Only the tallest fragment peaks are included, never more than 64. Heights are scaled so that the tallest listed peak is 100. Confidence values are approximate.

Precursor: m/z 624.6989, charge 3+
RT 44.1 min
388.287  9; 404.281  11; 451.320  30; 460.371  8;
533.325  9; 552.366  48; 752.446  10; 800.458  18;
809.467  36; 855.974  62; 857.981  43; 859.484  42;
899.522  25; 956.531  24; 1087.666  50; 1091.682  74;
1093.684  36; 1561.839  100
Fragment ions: 451.320: y1+ +K[+304.2071] | 552.366: y2+ +T | 752.446: y4+ +EA | 809.467: y5+ +G | 956.531: y6+ +F | 404.281: b1+ +[+304.2071]-V | 533.325: b2+ +E | 800.458: b4-NH3+ | 899.522: b5-NH3+
Possible peptides:
1) [+304.2071]-VERQVFGEATK[+304.2071] (near certain)
Modified residues: a TMTpro tag on the N-terminus and a TMTpro tag on K11; Precursor error: -0.7 ppm; Share of listed intensity explained: 33%; Backbone bonds with an ion: 7 of 10; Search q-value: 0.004; Protein: Cathepsin D (CTSD, P07339); Organism: Homo sapiens; Neutral mass: 1871.075 Da

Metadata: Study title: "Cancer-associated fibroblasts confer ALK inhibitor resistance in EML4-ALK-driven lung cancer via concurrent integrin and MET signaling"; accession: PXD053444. Species: Homo sapiens. Experimental condition: run type: fraction series; extract: whole proteome (no phospho-enrichment); tmt channels: vehicle (DMSO) or ALK inhibitor (AL1), monoculture or coculture with fibroblasts, 4 replicates each; fraction: 15. Digestion was done with trypsin. The instrument used was Q Exactive.